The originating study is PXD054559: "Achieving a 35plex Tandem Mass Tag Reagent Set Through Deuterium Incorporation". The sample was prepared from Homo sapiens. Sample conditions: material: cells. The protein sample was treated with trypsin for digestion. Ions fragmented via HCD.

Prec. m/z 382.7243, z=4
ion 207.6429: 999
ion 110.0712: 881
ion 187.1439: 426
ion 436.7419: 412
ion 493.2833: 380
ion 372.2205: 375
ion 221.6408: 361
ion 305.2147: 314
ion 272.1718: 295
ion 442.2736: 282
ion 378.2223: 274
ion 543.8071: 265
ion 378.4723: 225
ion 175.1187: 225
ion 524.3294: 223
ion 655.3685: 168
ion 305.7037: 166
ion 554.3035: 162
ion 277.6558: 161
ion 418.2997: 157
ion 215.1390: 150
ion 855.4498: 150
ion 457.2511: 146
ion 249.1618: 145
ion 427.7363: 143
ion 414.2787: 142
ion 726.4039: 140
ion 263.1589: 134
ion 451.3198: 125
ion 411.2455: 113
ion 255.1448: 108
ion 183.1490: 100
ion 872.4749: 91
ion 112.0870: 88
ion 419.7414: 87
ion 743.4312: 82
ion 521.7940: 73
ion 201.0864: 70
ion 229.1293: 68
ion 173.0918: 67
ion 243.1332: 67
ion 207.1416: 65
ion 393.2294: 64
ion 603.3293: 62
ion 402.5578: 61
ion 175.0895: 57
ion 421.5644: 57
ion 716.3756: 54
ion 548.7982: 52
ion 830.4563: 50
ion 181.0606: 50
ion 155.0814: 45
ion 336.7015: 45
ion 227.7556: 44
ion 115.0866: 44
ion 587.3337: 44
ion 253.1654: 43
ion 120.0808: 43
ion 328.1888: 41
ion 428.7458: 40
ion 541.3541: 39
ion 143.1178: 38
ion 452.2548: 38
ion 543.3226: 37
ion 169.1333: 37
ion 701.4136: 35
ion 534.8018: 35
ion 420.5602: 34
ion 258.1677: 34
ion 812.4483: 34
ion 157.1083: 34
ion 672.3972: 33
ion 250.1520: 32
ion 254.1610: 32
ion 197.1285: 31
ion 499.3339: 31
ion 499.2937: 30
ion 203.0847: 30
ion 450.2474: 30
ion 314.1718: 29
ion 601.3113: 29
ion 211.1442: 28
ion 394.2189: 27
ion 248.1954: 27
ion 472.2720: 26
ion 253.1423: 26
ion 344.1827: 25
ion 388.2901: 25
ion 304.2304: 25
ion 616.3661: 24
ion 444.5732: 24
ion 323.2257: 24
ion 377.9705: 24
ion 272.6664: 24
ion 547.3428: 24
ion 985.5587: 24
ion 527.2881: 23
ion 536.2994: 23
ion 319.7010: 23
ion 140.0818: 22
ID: (+304.21)-HTLEAMLRPR (99%)
Modified residues: a TMTpro tag on the N-terminus; Error: +0.3 ppm; Bond coverage: 8 of 9; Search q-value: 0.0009; Precursor neutral mass: 1526.868 Da; Specificity: one end was not made by the enzyme; Stretches of unproven order: L7-R8
Annotated peaks:
imm(H)	110.07
imm(R-NH3)	112.09
y1-H2O	157.11
int(EA-CO)	173.09
int(AM-CO)	175.09
y1	175.12
int(TL-CO)	187.14
int(TL-H2O)	197.13
int(EA)	201.09
int(AM)	203.08
int(TL)	215.14
b1(2+)	221.64
int(LE)	243.13
y2-H2O	254.16
y2-NH3	255.14
b2-H2O(2+)	263.16
y2	272.17
intact tag	305.21
int(LEA)	314.17
b3-H2O(2+)	319.70
y5-NH3(2+)	328.19
y5(2+)	336.70
int(TLE)	344.18
y6(2+)	372.22
precursor-H2O(4+)	378.22
precursor-H2O(4+) M+1	378.47
b4(2+)	393.23
y3-NH3	411.25
a1	414.28
b5-H2O(2+)	419.74
y7-H2O(2+)	427.74
b5(2+)	428.75
y7(2+)	436.74
b1	442.27
int(AMLR)	472.27
y8(2+)	493.28
y4-NH3	524.33
y9-H2O(2+)	534.80
y4	541.35
b2	543.32
y9(2+)	543.81
y5-NH3	655.37
y5	672.40
y6-NH3	726.40
y6	743.43
y7-NH3	855.45
y7	872.47
y8	985.56